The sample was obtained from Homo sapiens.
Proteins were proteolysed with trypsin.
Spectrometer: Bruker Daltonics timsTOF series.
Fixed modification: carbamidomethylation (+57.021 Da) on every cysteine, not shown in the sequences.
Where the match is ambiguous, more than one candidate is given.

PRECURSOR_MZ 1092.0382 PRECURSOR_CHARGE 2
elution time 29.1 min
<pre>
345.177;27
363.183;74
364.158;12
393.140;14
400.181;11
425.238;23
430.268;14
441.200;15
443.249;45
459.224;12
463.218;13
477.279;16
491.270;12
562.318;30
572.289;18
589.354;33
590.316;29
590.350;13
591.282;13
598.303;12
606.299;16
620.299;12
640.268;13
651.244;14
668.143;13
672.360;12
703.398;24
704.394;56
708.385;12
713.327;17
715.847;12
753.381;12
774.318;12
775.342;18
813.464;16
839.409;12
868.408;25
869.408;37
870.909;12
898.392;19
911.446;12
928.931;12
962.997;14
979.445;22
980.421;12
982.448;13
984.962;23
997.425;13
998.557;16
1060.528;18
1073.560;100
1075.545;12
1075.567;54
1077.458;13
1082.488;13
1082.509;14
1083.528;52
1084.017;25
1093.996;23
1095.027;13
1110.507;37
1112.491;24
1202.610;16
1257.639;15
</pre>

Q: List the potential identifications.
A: TLIDFYDNQPCINLIESK
Confidence in the match: very high

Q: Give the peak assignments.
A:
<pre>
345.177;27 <y3-H2O>
363.183;74 <y3>
364.158;12 <unknown>
393.140;14 <internal YDN>
400.181;11 <unknown>
425.238;23 <b4-H2O>
430.268;14 <unknown>
441.200;15 <unknown>
443.249;45 <b4>
459.224;12 <unknown>
463.218;13 <unknown>
477.279;16 <unknown>
491.270;12 <unknown>
562.318;30 <a5>
572.289;18 <unknown>
589.354;33 <y5>
590.316;29 <b5>
590.350;13 <unknown>
591.282;13 <unknown>
598.303;12 <internal PCINL>
606.299;16 <unknown>
620.299;12 <unknown>
640.268;13 <unknown>
651.244;14 <unknown>
668.143;13 <unknown>
672.360;12 <unknown>
703.398;24 <y6>
704.394;56 <unknown>
708.385;12 <unknown>
713.327;17 <unknown>
715.847;12 <y12²⁺>
753.381;12 <b6>
774.318;12 <unknown>
775.342;18 <unknown>
813.464;16 <unknown>
839.409;12 <unknown>
868.408;25 <b7>
869.408;37 <unknown>
870.909;12 <y14²⁺>
898.392;19 <unknown>
911.446;12 <unknown>
928.931;12 <unknown>
962.997;14 <unknown>
979.445;22 <unknown>
980.421;12 <unknown>
982.448;13 <b8>
984.962;23 <y16²⁺>
997.425;13 <unknown>
998.557;16 <unknown>
1060.528;18 <unknown>
1073.560;100 <y9>
1075.545;12 <unknown>
1075.567;54 <unknown>
1077.458;13 <unknown>
1082.488;13 <unknown>
1082.509;14 <a9>
1083.528;52 <parent-NH3²⁺>
1084.017;25 <unknown>
1093.996;23 <unknown>
1095.027;13 <unknown>
1110.507;37 <b9>
1112.491;24 <unknown>
1202.610;16 <unknown>
1257.639;15 <unknown>
</pre>